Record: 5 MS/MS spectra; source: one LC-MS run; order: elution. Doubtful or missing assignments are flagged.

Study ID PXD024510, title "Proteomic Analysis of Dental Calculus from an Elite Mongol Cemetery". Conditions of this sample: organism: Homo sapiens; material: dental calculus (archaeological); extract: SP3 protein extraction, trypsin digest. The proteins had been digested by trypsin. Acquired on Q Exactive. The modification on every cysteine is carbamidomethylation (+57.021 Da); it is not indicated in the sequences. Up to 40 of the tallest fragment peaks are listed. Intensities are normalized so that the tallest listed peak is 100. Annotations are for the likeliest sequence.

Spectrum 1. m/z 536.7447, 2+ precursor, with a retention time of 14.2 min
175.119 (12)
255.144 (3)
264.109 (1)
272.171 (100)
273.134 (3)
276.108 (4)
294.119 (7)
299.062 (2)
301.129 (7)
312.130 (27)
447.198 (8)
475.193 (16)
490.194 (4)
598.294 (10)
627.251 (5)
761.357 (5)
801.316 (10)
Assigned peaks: 175.12 is y1 +R, 272.17 is y2 +P, 598.29 is y5 +PND, 761.36 is y6 +Y, 312.13 is b3 +SSH, 475.19 is b4 +Y, 801.32 is b7 +PND, 255.14 is y2-NH3, 294.12 is b3-H2O, 447.20 is a4, 273.13 is internal HY-CO, 301.13 is internal HY, 490.19 is internal YPND
Best match: SSHYPNDPR
Match confidence: 80%
Also possible: something unlisted [20%]

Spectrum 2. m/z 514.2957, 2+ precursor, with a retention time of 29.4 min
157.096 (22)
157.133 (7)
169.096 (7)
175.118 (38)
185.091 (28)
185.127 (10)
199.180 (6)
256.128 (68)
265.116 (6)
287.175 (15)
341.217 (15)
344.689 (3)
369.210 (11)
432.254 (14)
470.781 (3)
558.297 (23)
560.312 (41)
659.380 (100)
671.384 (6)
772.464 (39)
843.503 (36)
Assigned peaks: 175.12 is y1 +R, 432.25 is y4 +VSA, 560.31 is y5 +Q, 659.38 is y6 +V, 772.46 is y7 +I, 843.50 is y8 +A, 470.78 is y9^2+ +P, 185.09 is b2 +SP, 256.13 is b3 +A, 369.21 is b4 +I, 157.10 is a2, 341.22 is a4, 157.13 is internal AI-CO, 169.10 is internal PA, 185.13 is internal AI
Best match: SPAIVQVSAR
Match confidence: 90%
Also possible: none

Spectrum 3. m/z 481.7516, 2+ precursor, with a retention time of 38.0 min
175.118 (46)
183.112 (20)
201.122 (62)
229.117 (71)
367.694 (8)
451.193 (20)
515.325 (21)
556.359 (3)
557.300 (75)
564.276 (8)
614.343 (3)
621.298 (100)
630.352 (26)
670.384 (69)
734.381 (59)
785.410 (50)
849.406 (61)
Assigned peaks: 175.12 is y1 +R, 451.19 is y3 +M[Oxidation]E, 564.28 is y4 +I, 621.30 is y5 +G, 734.38 is y6 +L, 367.69 is y6^2+, 849.41 is y7 +D, 229.12 is b2 +ID, 557.30 is y5-CH4SO, 670.38 is y6-CH4SO, 785.41 is y7-CH4SO, 201.12 is a2
Best match: IDLGIM[Oxidation]ER
Match confidence: 98%
Also possible: none

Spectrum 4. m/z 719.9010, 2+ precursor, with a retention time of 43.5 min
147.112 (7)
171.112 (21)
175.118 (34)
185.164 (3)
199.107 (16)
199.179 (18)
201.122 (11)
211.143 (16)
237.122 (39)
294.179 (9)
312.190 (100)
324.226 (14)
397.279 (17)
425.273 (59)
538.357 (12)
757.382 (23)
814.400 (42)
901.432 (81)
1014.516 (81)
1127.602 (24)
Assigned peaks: 147.11 is y1 +K, 757.38 is y8, 814.40 is y9 +G, 901.43 is y10 +S, 1014.52 is y11 +I, 1127.60 is y12 +I, 199.11 is b2 +TP, 312.19 is b3 +L, 425.27 is b4 +I, 538.36 is b5 +I, 294.18 is b3-H2O, 171.11 is a2, 397.28 is a4, 201.12 is internal IS, 211.14 is internal PL, 324.23 is internal PLI
Best match: TPLIISGPAGGDVNK
Match confidence: 99%
Also possible: none

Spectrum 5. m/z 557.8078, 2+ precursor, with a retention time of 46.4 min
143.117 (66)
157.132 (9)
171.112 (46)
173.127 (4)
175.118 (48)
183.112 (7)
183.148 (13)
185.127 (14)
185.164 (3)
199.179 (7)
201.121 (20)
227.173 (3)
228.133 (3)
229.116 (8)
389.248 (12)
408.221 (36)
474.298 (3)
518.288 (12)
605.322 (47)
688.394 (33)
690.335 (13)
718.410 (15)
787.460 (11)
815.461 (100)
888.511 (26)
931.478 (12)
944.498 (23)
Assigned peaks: 175.12 is y1 +R, 389.25 is y3 +LT, 518.29 is y4 +E, 605.32 is y5 +S, 718.41 is y6 +L, 815.46 is y7 +P, 944.50 is y8 +E, 171.11 is b2 +AV, 143.12 is a2, 173.13 is internal LS-CO, 183.11 is internal LS-H2O, 201.12 is internal LS, 229.12 is internal VE
Best match: AVEPLSELTR
Match confidence: 98%
Also possible: none